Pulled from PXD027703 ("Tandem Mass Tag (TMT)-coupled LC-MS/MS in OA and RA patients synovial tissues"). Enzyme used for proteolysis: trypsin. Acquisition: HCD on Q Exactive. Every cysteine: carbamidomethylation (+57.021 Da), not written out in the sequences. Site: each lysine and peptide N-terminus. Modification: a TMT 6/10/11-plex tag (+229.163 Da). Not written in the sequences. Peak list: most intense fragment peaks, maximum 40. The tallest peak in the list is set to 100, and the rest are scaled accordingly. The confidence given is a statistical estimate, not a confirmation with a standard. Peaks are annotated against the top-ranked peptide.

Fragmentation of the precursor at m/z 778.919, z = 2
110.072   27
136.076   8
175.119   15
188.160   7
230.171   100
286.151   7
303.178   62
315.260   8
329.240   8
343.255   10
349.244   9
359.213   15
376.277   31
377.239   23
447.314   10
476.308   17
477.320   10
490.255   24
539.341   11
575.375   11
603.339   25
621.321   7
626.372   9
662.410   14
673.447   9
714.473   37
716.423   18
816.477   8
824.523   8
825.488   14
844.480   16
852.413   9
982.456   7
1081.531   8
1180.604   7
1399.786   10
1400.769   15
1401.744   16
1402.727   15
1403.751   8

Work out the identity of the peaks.
136.076	imm Y
175.119	y1
230.171	cleaved tag
286.151	y2-NH3
303.178	y2
349.244	a1
377.239	b1
476.308	b2
575.375	b3
662.410	b4
982.456	y9
1081.531	y10
1180.604	y11

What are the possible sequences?
* FVVSYVSAGN(+0.98)QR (0.98)

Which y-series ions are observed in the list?
y1, y2, y9, y10 and y11.

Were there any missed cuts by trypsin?
No, none.

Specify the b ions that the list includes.
b1, b2, b3 and b4.